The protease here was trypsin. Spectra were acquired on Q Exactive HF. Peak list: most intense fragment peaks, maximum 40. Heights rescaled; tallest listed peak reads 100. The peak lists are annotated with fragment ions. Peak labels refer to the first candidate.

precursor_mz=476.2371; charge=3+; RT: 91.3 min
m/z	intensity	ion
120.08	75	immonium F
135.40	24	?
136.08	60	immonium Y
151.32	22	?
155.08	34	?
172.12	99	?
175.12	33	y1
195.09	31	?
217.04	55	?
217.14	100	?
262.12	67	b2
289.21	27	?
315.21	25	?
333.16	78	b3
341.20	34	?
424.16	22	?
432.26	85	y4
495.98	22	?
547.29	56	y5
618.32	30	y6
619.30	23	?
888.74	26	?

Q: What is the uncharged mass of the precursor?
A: By the relation M = (m/z − 1.00728) × 3, M is 1425.689 Da.

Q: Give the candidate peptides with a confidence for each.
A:
1. FNAIYEAADAVSR (very high, 99%)